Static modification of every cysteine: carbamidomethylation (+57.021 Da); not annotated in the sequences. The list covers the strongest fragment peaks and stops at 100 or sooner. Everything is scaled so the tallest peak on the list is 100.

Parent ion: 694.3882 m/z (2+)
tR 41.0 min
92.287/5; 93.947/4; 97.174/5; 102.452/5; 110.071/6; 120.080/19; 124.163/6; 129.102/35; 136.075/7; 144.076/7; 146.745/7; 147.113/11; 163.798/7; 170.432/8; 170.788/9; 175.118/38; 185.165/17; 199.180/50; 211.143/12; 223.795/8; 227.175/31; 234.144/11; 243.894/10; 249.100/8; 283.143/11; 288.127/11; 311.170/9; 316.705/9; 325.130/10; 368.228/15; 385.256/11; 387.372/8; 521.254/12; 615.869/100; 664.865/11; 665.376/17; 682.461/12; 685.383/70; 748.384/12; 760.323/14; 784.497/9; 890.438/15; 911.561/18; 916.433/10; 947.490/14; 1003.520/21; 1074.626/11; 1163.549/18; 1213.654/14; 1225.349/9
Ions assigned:
136.075,imm. Y
175.118,y1
199.180,internal IL-CO
211.143,internal LP
227.175,internal IL
368.228,y3-NH3
385.256,y3
615.869,y10(2+)
682.461,y6
685.383,parent-H2O(2+)
760.323,b6-NH3
890.438,b7
911.561,y8
1003.520,b8
1074.626,y9
1213.654,b10
Peptide: (ac)-DRYTQAILPLR
Posterior probability: 0.60
Observed mass: 1386.762 Da

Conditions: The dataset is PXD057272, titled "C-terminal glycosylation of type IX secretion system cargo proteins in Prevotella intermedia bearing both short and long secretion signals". Source species: Prevotella intermedia ATCC 25611 = DSM 20706. Recorded for this sample: strain: ATCC 25611; medium: brain-heart infusion and tryptic soy broth with hemin, vitamin K and cysteine; time: 24 h growth. For digestion, trypsin was used. For these measurements the instrument was Orbitrap Fusion Lumos.